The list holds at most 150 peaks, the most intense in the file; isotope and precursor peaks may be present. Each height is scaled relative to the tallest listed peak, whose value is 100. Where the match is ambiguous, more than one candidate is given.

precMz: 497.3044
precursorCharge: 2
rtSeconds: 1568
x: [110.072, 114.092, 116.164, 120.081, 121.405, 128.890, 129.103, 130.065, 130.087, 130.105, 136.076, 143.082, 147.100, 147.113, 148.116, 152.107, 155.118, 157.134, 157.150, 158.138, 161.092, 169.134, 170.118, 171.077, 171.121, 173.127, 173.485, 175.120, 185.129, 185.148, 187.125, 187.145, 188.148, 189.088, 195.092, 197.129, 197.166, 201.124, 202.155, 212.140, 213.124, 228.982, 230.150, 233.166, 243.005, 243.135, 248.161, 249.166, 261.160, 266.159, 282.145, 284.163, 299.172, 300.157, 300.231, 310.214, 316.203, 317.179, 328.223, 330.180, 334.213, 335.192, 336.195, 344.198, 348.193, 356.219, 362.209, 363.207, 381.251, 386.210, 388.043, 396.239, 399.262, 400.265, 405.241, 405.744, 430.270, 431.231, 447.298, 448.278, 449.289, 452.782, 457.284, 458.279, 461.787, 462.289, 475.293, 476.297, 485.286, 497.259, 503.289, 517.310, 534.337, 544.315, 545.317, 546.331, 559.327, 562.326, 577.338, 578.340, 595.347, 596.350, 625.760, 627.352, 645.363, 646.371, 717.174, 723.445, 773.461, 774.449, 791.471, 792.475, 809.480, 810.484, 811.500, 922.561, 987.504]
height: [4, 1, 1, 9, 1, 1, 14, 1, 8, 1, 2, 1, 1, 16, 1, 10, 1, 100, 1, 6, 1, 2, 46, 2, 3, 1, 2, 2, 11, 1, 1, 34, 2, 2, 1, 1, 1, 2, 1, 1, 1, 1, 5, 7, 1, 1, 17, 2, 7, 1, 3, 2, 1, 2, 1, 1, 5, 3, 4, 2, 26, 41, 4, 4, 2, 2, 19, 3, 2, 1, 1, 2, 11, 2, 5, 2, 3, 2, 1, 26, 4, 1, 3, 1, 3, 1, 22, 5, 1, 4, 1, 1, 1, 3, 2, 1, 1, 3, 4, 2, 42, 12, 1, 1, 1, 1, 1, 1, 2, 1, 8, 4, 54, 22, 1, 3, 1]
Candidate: AIK[+86.0368]FLSTK, good, 90%
Theoretical neutral mass: 992.5906 Da | Share of listed intensity explained: 75% | From protein: Apoptosis inhibitor 5 (Api5, O35841) | Protein positions: 151-158 | Taxon: Mus musculus | Measured neutral mass: 992.594 Da
Explained peaks:
* 157.13 = a2
* 809.48 = y6
* 595.35 = y5
* 335.19 = y3
* 448.28 = y4
* 334.21 = internal-K[+86.0368]F-CO
* 810.48 = y6 M+1
* 475.29 = internal-IK[+86.0368]F
* 362.21 = internal-K[+86.0368]F
* 248.16 = y2
* 147.11 = y1
* 129.10 = y1-H2O
* 596.35 = y5 M+1
* 399.26 = b3
* 185.13 = b2
* 120.08 = imm F
* 791.47 = y6-H2O
* 130.09 = y1-NH3
* 261.16 = internal-FL
* 233.17 = internal-FL-CO
* 158.14 = a2 M+1
* 230.15 = y2-H2O
* 476.30 = internal-IK[+86.0368]F M+1
* 405.24 = y6²⁺
* 336.20 = y3 M+1
* 792.48 = y6-H2O M+1
* 328.22 = internal-IK[+86.0368]
* 577.34 = y5-H2O
* 317.18 = y3-H2O
* 922.56 = y7
* 562.33 = internal-K[+86.0368]FLS
* 430.27 = y4-H2O
* 461.79 = y7²⁺
* 348.19 = internal-FLS
* 201.12 = internal-LS
* 330.18 = internal-FLS-H2O
* 249.17 = y2 M+1
* 396.24 = y6-H2O²⁺
* 171.08 = internal-ST-H2O
* 578.34 = y5-H2O M+1
* 400.27 = b3 M+1
* 405.74 = y6²⁺ M+1
* 381.25 = b3-H2O
* 189.09 = internal-ST
* 300.23 = internal-IK[+86.0368]-CO
* 161.09 = internal-ST-CO
* 462.29 = y7²⁺ M+1
* 546.33 = b4
* 452.78 = y7-H2O²⁺
* 148.12 = y1 M+1
* 130.11 = y1-H2O M+1

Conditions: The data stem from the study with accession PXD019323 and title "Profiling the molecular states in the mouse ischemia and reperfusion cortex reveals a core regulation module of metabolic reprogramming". The sample analysed here came from Mus musculus. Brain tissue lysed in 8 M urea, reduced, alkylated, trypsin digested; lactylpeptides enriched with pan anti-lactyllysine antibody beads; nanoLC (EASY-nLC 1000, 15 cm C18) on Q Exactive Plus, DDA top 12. Enzyme: trypsin. Fragment spectra were generated by HCD and measured on Q Exactive Plus.